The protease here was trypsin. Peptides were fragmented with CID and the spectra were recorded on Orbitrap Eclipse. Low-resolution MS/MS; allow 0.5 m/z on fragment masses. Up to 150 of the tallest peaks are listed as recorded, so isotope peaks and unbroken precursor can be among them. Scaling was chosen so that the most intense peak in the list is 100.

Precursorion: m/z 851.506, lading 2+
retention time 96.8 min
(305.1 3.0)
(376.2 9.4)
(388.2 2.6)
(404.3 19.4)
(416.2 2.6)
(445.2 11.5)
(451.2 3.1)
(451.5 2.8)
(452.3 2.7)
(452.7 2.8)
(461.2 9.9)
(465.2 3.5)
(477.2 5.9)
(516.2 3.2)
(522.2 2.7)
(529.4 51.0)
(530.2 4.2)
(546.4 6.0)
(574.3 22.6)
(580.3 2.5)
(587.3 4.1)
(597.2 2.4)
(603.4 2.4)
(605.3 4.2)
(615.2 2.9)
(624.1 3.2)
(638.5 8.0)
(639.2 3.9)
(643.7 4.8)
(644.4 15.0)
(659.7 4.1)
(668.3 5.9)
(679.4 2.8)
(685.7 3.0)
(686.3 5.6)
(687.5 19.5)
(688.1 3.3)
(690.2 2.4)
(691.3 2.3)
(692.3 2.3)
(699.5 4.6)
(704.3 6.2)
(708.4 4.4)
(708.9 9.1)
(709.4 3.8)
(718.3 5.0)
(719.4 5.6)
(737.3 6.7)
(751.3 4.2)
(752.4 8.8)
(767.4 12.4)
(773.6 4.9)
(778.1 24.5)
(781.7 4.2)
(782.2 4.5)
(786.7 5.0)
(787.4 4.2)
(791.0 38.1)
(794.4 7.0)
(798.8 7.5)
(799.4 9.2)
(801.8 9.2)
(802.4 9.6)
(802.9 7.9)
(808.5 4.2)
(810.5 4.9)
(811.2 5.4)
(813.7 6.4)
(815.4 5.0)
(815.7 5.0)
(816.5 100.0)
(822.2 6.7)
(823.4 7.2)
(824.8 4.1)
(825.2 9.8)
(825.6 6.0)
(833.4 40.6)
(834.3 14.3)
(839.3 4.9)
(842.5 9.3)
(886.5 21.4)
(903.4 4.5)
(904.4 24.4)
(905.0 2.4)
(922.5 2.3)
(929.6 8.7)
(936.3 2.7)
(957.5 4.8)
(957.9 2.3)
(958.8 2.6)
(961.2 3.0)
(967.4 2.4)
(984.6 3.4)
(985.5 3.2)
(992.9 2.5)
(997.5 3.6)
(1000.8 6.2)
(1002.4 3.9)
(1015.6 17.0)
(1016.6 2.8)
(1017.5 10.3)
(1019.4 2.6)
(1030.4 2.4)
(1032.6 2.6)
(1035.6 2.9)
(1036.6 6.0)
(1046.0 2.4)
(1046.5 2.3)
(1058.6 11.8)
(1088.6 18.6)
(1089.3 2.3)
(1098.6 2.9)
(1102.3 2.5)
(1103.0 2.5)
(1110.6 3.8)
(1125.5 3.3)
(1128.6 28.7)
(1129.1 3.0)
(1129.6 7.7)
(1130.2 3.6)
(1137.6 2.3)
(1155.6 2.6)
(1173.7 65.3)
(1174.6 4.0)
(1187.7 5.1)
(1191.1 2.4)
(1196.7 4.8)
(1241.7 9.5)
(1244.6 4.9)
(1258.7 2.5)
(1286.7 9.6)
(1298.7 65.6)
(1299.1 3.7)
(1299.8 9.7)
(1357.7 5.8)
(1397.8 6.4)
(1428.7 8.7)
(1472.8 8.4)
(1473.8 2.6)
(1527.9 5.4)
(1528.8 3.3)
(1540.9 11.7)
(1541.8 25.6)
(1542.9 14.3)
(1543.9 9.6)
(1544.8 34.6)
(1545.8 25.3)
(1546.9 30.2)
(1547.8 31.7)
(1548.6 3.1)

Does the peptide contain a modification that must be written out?
Yes. Modification(s): a TMTpro tag on the N-terminus.

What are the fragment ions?
376.2: a1, 404.3: b1, 416.2: y4, 461.2: b2, 529.4: y5, 546.4: a3, 574.3: b3, 644.4: y6, 687.5: b4, 816.5: b5, 842.5: precursor-H2O²⁺, 886.5: y8, 929.6: b6, 997.5: y9-H2O, 1015.6: y9, 1016.6: y9+i, 1058.6: b7, 1110.6: y10-H2O, 1128.6: y10, 1155.6: b8-H2O, 1173.7: b8, 1174.6: b8+i, 1241.7: y11, 1286.7: b9, 1298.7: y12, 1428.7: b11, 1527.9: b12, 1528.8: b12+i

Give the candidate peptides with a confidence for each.
1) [+304.2071]-VGLIELEDIAAVR (prob. 0.99)

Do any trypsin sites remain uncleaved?
No site was missed.